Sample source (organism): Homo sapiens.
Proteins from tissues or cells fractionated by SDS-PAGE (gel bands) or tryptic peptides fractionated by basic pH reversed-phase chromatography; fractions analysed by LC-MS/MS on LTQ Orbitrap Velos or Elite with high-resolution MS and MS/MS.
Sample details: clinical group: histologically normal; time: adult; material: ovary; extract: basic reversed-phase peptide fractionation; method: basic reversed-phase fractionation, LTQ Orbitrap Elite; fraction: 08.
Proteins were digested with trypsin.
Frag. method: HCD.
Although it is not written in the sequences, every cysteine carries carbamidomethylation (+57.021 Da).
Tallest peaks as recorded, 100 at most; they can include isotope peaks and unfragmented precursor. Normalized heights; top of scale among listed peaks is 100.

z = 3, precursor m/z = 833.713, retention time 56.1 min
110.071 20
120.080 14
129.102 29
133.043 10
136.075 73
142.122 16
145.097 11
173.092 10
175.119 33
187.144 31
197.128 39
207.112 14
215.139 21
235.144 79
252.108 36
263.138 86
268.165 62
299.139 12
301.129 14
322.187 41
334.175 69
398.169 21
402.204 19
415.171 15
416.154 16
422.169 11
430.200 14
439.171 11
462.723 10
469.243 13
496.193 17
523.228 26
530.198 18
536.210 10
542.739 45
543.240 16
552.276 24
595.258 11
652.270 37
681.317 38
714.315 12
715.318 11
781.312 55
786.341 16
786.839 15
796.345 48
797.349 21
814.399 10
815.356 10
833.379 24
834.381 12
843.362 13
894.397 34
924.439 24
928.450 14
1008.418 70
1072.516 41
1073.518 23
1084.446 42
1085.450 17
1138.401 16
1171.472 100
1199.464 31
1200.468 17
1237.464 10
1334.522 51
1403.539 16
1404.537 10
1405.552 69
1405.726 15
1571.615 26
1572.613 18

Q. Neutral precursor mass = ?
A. Computed: 2498.117 Da. Method: (m/z − 1.00728) × 3.

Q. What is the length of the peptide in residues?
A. 21 residues long.

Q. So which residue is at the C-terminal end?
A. Arginine, written R.

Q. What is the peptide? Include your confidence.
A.
- LTALDYHNPAGFN[Deamidated]CKDETEFR (prob. 99%)

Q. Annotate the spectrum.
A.
  175.119 y1
  322.187 y2
  552.276 y4
  681.317 y5
  796.345 y6
  924.439 y7
  462.723 y7²⁺
  542.739 y8²⁺
  786.341 y13²⁺
  843.362 y14²⁺
  215.139 b2
  928.450 b8
  197.128 b2-H2O
  268.165 b3-H2O
  187.144 a2
  415.171 internal YHN
  416.154 internal DYH
  530.198 internal DYHN
  110.071 imm H
  120.080 imm F
  133.043 imm C(cam)
  136.075 imm Y
  543.240 y8²⁺ 13C
  786.839 y13²⁺ 13C
  797.349 y6 13C

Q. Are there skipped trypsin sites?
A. 1, C-terminal to K15.

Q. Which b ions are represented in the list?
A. b2 and b8.